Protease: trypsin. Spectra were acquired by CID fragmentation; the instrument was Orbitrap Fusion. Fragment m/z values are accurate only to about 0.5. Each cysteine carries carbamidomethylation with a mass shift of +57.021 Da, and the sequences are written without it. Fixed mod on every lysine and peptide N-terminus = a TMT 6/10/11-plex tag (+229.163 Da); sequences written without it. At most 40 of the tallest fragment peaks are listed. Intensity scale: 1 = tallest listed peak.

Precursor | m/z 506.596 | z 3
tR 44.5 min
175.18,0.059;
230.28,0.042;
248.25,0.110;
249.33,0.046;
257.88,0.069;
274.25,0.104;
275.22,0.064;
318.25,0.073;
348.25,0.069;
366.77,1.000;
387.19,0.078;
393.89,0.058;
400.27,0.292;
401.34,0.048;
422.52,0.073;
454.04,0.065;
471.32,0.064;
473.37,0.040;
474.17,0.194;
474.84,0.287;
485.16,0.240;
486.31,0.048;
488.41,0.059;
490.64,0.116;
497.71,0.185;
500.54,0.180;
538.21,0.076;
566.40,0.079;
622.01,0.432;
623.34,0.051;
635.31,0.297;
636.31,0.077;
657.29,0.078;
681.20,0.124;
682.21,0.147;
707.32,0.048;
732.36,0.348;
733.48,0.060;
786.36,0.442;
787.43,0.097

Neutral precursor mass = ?
1516.766 Da, i.e. (m/z − 1.00728) × 3.

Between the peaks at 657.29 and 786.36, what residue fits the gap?
A residue mass of 129.04, that of glutamate (E), matches the observed gap of 129.07.

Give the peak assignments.
ion	m/z
y1	175.18
y5 2+	318.25
y6 2+	366.77
b5 2+	393.89
b2	400.27
b2 isotope	401.34
b7 2+	490.64
precursor-H2O 3+	500.54
y4	538.21
y5	635.31
y5 isotope	636.31
b4	657.29
y6	732.36
y6 isotope	733.48
b5	786.36
b5 isotope	787.43

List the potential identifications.
AVPCEPPPHER [99%]